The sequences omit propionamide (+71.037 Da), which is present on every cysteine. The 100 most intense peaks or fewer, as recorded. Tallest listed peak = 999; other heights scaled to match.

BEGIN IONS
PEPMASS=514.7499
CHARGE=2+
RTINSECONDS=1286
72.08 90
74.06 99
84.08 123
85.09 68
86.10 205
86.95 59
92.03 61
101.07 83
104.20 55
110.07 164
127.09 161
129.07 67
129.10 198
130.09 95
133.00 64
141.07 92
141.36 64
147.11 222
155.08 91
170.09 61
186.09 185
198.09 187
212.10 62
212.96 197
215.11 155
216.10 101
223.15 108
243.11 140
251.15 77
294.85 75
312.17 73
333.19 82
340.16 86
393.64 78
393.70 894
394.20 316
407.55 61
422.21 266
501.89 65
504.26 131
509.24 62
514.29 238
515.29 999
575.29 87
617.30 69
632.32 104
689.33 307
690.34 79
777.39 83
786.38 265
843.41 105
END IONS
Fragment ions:
147.11,y1
333.19,y2
504.26,y5
575.29,y6
632.32,y7
689.33,y8
786.38,y9
393.70,y9 2+
843.41,y10
422.21,y10 2+
186.09,b3
243.11,b4
340.16,b5
129.10,y1-H2O
130.09,y1-NH3
215.11,a4
312.17,a5
101.07,int. GA-CO
127.09,int. GP-CO
129.07,int. GA
155.08,int. GP
212.10,int. GPG
84.08,imm. K-NH3
394.20,y9 2+ M+1
690.34,y8 M+1
Hits: {"GGAGPGGAGGGWK": "secure"}
Modifications: none; Elemental formula: C44H65N15O14; Error: +1.7 ppm; Explained intensity: 56%; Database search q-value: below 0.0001; Precursor neutral mass: 1027.485 Da; Order not fixed by the main ion series: G1-A3

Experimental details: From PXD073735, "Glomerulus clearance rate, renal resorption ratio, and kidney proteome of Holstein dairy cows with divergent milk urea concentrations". Sample from Bos taurus. Sample conditions: strain: German Holstein; material: kidney cortex and medulla; medium: total mixed ration, 15% crude protein. The proteins were cleaved with trypsin. Tandem mass spectra were obtained on Q Exactive HF.